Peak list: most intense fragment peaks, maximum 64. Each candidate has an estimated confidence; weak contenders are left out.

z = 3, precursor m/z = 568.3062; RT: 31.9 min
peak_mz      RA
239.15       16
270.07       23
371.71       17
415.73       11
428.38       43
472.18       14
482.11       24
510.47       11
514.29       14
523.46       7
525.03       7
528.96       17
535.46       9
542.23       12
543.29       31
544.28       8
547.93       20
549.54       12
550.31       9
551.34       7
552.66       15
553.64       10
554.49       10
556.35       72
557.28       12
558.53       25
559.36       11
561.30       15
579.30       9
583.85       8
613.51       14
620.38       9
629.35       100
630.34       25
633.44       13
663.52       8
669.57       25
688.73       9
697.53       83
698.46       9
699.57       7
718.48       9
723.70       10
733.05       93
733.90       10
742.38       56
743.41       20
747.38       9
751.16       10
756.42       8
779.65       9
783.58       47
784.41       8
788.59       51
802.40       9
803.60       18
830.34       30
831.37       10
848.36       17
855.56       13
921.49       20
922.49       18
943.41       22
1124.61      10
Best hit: HTAPATPGDLLFH(cam)IR
Probability: 0.70
Neutral mass: 1701.897 Da
Fragment annotation:
239.15 → b2
270.07 → y2-H2O
371.71 → y5(2+)
415.73 → b9-H2O(2+)
428.38 → y6(2+)
482.11 → y3
510.47 → b14(3+)
514.29 → y8(2+)
528.96 → b11-H2O(2+)
561.30 → b6-H2O
579.30 → b6
613.51 → y10(2+)
629.35 → y4
630.34 → y4 iso1
697.53 → y12(2+)
733.05 → y13(2+)
742.38 → y5
743.41 → y5 iso1
783.58 → y14(2+)
848.36 → b9
855.56 → y6
1124.61 → y9

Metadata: Origin (species): Mycobacterium tuberculosis variant bovis BCG. Digested with trypsin. The instrument used was LTQ Orbitrap Velos Pro. Low-resolution MS/MS; allow 0.5 m/z on fragment masses.